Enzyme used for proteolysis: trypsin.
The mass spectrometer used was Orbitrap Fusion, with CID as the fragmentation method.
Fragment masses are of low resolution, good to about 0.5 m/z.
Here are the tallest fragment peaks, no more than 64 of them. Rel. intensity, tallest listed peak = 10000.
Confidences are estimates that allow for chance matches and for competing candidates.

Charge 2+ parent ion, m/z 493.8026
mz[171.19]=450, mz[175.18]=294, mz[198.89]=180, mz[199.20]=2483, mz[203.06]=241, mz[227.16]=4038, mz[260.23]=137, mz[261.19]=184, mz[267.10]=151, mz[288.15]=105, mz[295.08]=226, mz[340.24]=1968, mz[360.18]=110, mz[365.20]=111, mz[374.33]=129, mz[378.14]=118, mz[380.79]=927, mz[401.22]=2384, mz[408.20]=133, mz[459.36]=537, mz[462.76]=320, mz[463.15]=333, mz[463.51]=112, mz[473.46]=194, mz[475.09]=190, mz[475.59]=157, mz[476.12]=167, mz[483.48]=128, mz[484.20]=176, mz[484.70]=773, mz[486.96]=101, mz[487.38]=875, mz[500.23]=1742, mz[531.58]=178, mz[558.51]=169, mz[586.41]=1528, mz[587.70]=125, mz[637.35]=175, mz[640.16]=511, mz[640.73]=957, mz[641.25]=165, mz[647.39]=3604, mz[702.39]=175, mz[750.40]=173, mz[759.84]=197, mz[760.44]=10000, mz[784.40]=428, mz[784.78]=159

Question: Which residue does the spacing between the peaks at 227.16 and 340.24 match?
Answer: Gap of 113.08 observed, consistent with residue mass 113.08 for leucine or isoleucine (L/I).

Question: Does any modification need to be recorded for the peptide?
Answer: No, nothing to report.

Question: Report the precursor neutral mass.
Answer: With 1.00728 as the proton mass, (m/z − 1.00728) × 2 = 985.591 Da.

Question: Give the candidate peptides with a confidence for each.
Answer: LILFVPER
Probability correct: 99%
Could also be: nothing close

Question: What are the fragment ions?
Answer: y1 (175.18); y3 (401.22); y4 (500.23); y5 (647.39); y6 (760.44); y6(2+) (380.79); b2 (227.16); b3 (340.24); b4 (487.38); b5 (586.41); a2 (199.20); a4 (459.36)

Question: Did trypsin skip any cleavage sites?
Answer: Zero missed sites.

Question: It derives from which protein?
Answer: Importin N-terminal domain-containing protein (AB1Y20_005401, A0AB34J412), residues 99 to 106.